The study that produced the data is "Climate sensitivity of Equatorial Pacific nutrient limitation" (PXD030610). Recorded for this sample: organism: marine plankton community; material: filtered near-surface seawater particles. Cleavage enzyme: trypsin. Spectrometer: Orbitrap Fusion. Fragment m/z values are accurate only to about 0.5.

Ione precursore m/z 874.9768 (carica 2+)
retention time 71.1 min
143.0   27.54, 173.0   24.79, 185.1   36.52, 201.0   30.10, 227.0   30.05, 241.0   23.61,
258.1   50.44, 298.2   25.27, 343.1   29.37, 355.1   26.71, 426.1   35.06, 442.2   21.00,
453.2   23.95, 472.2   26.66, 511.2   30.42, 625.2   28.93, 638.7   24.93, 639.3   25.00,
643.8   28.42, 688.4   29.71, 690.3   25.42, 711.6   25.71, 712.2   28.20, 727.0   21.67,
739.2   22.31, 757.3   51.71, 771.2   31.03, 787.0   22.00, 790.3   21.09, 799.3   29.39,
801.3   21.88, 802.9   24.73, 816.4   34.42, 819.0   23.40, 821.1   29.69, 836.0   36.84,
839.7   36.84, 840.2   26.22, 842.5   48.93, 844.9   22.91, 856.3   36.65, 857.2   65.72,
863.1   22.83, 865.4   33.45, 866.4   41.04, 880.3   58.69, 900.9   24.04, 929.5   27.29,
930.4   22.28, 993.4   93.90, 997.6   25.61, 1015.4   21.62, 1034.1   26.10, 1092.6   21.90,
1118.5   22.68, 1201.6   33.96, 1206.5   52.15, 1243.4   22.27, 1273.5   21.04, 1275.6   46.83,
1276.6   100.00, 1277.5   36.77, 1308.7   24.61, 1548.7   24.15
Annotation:
880.3  y8
993.4  y9
1092.6  y10
1206.5  y11
1548.7  y15
201.0  b2
258.1  b3
442.2  b5
355.1  y3-H2O
690.3  y6-H2O
241.0  b3-NH3
639.3  b7-H2O
739.2  b8-NH3
173.0  a2
343.1  a4
Assignment: TVGLATNVLTAM(+15.99)GMVVR (confidence 0.65); alternatively TVGLATNVLTAMGM(+15.99)VVR (confidence 0.35)
Localization is not certain.
Precursor neutral mass: 1747.939 Da